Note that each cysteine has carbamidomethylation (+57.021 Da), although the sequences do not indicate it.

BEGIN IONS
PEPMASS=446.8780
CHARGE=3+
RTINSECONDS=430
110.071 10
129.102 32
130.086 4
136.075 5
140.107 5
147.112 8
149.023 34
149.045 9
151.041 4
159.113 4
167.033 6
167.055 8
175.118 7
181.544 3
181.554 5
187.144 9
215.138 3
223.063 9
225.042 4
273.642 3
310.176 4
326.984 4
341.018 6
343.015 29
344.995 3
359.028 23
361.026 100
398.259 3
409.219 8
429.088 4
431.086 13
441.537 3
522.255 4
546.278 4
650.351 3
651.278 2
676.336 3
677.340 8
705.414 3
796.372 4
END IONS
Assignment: KGNNESYHYAR [0.90]
Chemical formula: C57H83N19O19; Calculated mass: 1337.6113 Da; Precursor error: +0.7 ppm; Matched intensity: 10%; Backbone bonds with an ion: 4 of 10; From protein: 1,4-alpha-glucan-branching enzyme (GBE1, Q04446); Residues: 554-564; Organism: Homo sapiens; Measured neutral mass: 1337.612 Da; Order not fixed by the main ion series: K1-E5, S6-Y7, Y9-A10
Peak assignments: imm H at 110.071; y3 at 409.219; y1 at 175.118; imm Y at 136.075; y4 at 546.278; y6 at 796.372; y4²⁺ at 273.642

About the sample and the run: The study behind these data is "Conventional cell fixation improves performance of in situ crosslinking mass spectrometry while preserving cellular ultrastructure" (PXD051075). Species listed for the study: Escherichia coli and Homo sapiens. The study tests whether pre-fixing cells with 4% formaldehyde, optionally followed by Triton X-100 permeabilization, preserves cell structure and improves in situ protein labeling and crosslinking for crosslinking mass spectrometry. These runs are monovalent NHS-ester labeling experiments in A549 lung carcinoma cells, comparing live cells with formaldehyde-fixed and fixed plus permeabilized cells, to measure the percent of the proteome labeled. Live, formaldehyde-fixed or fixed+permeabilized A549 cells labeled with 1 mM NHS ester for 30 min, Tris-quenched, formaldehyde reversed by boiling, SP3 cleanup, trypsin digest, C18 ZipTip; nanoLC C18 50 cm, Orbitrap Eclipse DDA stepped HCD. Conditions of this sample: strain: A549; material: cells; treatment: 4% formaldehyde fixation; dose: 1 mM labeling reagent; time: 30 min labeling; medium: Ham's F-12K with 10% FBS. The proteins underwent trypsin digestion. Tandem mass spectra were obtained on Orbitrap Eclipse by means of HCD fragmentation.